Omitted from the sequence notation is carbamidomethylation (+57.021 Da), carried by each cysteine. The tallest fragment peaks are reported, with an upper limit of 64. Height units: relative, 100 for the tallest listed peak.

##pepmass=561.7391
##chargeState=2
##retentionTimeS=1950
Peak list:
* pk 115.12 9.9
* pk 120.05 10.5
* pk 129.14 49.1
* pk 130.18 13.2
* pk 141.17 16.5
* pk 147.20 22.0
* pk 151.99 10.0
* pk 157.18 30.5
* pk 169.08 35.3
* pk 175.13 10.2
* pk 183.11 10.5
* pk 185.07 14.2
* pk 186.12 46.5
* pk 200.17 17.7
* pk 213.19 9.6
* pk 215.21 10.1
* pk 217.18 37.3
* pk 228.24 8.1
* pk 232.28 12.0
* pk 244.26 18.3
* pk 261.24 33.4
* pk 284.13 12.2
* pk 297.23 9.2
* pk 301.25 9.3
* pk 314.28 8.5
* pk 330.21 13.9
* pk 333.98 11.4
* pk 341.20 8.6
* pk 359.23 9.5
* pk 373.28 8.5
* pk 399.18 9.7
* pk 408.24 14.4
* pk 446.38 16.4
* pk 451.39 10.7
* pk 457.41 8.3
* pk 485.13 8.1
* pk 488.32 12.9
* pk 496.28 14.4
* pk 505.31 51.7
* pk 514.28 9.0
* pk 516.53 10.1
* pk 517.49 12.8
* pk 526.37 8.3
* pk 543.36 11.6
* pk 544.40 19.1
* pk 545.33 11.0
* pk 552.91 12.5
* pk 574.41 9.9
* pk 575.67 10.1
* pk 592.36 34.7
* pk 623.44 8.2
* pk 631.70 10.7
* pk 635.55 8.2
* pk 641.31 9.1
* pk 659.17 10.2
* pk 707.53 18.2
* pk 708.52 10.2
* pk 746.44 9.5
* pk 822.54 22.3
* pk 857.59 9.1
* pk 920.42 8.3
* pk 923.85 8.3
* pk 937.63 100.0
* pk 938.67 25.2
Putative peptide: GQDDDSPFNK
ID confidence: 99%
Competing matches: none
Molecular formula: C46H67N13O20
Theoretical neutral mass: 1121.4625 Da
Mass error: +1.0 ppm
Matched intensity: 51%
Bonds covered: 8 of 9
Source protein: Probable subtilase-type serine protease DR_A0283 (DR_A0283, Q9RYM8)
Residues: 710-719
Interpreted peaks: 120.05 (immonium F); 129.14 (y1-H2O); 147.20 (y1); 169.08 (b2-NH3); 186.12 (b2); 261.24 (y2); 284.13 (b3-NH3); 301.25 (b3); 399.18 (b4-NH3); 408.24 (y3); 488.32 (y4-NH3); 505.31 (y4); 552.91 (parent-H2O 2+); 574.41 (y5-H2O); 592.36 (y5); 707.53 (y6); 708.52 (y6 iso1); 822.54 (y7); 920.42 (y8-NH3); 937.63 (y8); 938.67 (y8 iso1)

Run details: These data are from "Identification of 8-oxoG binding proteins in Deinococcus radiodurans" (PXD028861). Sample organism: Deinococcus radiodurans R1 = ATCC 13939 = DSM 20539. The sample: strain: R1 (ATCC 13939); material: whole-cell lysate; genotype: wild type; treatment: 8-oxoG-modified RNA bait; medium: TGY; time: harvested at OD600 0.8; extract: RNA affinity pull-down eluate. The enzyme used for digestion was trypsin. Peptide fragmentation: HCD. MS2 resolution: low (0.5 m/z tolerance).